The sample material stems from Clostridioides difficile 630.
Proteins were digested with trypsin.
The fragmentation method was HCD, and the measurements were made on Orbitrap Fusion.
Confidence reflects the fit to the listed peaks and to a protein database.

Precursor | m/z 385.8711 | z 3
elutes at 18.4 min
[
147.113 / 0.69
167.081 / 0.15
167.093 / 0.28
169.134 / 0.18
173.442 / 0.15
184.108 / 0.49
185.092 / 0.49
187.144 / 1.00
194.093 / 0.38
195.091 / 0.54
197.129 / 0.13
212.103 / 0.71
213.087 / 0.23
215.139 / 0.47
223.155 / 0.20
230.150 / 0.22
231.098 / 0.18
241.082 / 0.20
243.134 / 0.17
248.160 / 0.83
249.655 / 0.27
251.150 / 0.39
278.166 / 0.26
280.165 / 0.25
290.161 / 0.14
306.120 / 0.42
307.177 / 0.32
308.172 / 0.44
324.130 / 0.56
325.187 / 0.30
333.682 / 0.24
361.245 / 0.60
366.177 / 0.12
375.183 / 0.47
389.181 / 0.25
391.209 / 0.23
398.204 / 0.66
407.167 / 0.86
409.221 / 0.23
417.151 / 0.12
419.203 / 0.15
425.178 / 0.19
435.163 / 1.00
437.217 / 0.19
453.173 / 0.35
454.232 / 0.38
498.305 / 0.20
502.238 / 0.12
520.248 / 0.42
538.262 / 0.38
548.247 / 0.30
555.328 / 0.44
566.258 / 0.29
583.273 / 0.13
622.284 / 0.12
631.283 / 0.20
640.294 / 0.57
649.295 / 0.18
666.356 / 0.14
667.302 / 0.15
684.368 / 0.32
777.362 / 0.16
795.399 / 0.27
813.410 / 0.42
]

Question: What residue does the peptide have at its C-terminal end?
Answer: Lysine (K).

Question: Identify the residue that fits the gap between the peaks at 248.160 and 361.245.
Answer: The separation is 113.085, consistent with leucine or isoleucine (L/I) at residue mass 113.084.

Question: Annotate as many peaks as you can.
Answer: 147.113 (y1) | 248.160 (y2) | 361.245 (y3) | 498.305 (y4) | 249.655 (y4 2+) | 555.328 (y5) | 278.166 (y5 2+) | 684.368 (y6) | 813.410 (y7) | 230.150 (y2-H2O) | 666.356 (y6-H2O) | 333.682 (y6-H2O 2+) | 795.399 (y7-H2O) | 398.204 (y7-H2O 2+) | 212.103 (b2-H2O) | 213.087 (b2-NH3) | 325.187 (b3-H2O) | 454.232 (b4-H2O) | 583.273 (b5-H2O) | 640.294 (b6-H2O) | 389.181 (b7-H2O 2+) | 306.120 (EGH-H2O internal) | 308.172 (GHL internal) | 324.130 (EGH internal) | 409.221 (GHLT internal) | 437.217 (EGHL internal) | 453.173 (EEGH internal)

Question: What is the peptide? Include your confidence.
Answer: QTIEEGHLTK
Est. probability: 99%

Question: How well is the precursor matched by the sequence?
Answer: Theoretical m/z 385.8717; mass error -1.5 ppm.